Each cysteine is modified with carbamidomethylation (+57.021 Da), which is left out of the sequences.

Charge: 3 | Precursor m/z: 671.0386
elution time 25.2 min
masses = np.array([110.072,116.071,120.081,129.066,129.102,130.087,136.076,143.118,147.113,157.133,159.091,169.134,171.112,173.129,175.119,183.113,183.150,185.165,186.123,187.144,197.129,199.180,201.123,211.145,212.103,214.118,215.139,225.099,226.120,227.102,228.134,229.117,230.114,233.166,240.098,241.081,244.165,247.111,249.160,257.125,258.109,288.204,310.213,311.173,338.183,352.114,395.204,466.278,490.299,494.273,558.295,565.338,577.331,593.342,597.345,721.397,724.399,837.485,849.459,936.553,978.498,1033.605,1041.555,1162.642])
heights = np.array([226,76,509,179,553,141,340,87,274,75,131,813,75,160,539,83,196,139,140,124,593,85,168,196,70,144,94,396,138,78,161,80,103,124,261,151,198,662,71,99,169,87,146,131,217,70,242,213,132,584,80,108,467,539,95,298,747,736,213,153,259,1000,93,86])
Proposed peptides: {"SHLGVVQQEPVIFSTTVR(+14.02)": "35%"}
Ion assignments:
- 110.072: immonium H
- 120.081: immonium F
- 143.118: int. LG-CO
- 169.134: int. PV-CO
- 171.112: int. LG
- 173.129: int. TV-CO
- 183.113: int. TV-H2O
- 186.123: y3-H2O(2+)
- 197.129: int. PV
- 201.123: int. TV
- 225.099: b2
- 227.102: int. EP
- 228.134: int. VQ
- 230.114: int. QE-CO
- 240.098: int. QE-H2O
- 257.125: int. QQ
- 258.109: int. QE
- 288.204: y2
- 310.213: int. PVI
- 338.183: b3
- 395.204: b4
- 466.278: a5
- 490.299: y4
- 494.273: b5
- 577.331: y5
- 593.342: b6
- 721.397: b7
- 724.399: y6
- 837.485: y7
- 849.459: b8
- 936.553: y8
- 978.498: b9
- 1033.605: y9
- 1162.642: y10

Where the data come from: The peptides result from digestion with trypsin. Acquisition instrument: Q Exactive.